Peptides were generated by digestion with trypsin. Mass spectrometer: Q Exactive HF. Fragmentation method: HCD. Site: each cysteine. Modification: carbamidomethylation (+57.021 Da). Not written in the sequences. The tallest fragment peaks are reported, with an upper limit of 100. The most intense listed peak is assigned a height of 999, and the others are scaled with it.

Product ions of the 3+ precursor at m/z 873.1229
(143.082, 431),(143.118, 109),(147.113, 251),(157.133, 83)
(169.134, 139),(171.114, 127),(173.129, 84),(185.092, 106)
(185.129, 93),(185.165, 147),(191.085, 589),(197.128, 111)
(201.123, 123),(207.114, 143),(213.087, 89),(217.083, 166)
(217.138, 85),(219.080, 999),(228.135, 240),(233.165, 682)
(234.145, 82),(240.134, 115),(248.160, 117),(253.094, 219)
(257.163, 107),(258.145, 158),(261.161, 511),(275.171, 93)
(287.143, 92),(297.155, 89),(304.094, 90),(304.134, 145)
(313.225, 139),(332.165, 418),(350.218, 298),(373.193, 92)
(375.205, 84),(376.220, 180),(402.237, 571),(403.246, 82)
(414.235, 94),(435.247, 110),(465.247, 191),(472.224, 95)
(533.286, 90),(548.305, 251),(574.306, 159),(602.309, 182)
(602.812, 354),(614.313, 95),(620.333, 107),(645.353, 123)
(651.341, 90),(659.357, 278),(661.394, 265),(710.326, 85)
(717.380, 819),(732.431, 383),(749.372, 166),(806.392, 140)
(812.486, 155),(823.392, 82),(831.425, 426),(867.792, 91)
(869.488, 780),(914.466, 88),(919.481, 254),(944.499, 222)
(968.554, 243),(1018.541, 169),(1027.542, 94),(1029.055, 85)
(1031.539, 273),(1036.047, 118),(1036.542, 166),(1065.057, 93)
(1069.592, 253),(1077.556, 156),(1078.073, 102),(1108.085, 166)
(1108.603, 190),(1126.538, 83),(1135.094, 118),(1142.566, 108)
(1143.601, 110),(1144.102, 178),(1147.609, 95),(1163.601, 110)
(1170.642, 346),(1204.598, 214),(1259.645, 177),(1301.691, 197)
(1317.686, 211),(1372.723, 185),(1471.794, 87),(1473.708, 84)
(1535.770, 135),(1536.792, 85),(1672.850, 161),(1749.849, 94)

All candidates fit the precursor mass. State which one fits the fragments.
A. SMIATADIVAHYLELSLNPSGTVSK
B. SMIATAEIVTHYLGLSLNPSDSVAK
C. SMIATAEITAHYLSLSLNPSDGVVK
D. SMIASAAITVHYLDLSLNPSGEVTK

Answer: D (SMIASAAITVHYLDLSLNPSGEVTK). Count the b and y ions that match: 6 for A, 5 for B, 7 for C and 17 for D.

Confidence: 99%
Explained peaks: 219.080 (b2) | 717.380 (y7) | 191.085 (a2) | 831.425 (y8) | 332.165 (b3) | 1031.539 (y10) | 147.113 (y1) | 944.499 (y9) | 1372.723 (y13) | 602.309 (y6-H2O) | 1144.102 (y22^2+ 13C) | 1259.645 (y12) | 1108.085 (y21^2+) | 1672.850 (y15) | 258.145 (y5-H2O^2+) | 1535.770 (y14) | 1135.094 (y22-NH3^2+) | 248.160 (y2) | 1143.601 (y22^2+) | 620.333 (y6) | 472.224 (b5-H2O) | 614.313 (b12-H2O^2+) | 533.286 (y5) | 1029.055 (y19^2+)